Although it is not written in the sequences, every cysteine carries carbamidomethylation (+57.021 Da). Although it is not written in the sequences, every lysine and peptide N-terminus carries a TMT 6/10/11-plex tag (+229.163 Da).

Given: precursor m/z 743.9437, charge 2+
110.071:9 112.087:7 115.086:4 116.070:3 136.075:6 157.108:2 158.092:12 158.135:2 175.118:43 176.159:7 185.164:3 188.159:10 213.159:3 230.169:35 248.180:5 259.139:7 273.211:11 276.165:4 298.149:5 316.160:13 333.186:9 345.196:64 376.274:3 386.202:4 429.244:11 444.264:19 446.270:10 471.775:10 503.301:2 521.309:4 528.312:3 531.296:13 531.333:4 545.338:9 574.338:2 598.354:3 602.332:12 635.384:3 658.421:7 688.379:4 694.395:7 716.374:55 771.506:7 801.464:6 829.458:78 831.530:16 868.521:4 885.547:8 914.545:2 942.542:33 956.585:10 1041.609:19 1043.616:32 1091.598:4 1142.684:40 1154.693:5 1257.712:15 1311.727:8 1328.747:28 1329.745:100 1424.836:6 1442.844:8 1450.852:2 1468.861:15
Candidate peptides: {"DVSANLIVLGTR": "99%"}
Mods: only the fixed ones; Formula: C62[13C]4H116N17[15N]O20; Theoretical neutral mass: 1485.8718 Da; Precursor mass error: +0.7 ppm; Matched intensity: 67%; Backbone bonds with an ion: 11 of 11; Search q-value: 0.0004; Observed mass: 1485.873 Da
Peak annotations:
  112.087 imm. R-NH3
  157.108 y1-H2O
  158.092 y1-NH3
  175.118 y1
  185.164 internal IV-CO
  213.159 internal IV
  230.169 tag ion
  259.139 y2-NH3
  276.165 y2
  316.160 y3-NH3
  333.186 y3
  345.196 b1
  386.202 internal SANL
  429.244 y4-NH3
  444.264 b2
  446.270 y4
  503.301 a3
  528.312 y5-NH3
  531.296 b3
  545.338 y5
  574.338 a4
  602.332 b4
  658.421 y6
  688.379 a5
  716.374 b5
  771.506 y7
  801.464 a6
  829.458 b6
  868.521 y8-NH3
  885.547 y8
  914.545 a7
  942.542 b7
  956.585 y9
  1041.609 b8
  1043.616 y10
  1142.684 y11
  1154.693 b9

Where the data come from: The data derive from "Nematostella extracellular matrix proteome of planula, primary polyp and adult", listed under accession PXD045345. Species of origin: Nematostella vectensis. Recorded for this sample: material: decellularized mesoglea (extracellular matrix). enzyme=trypsin. The measurements were made on Q Exactive.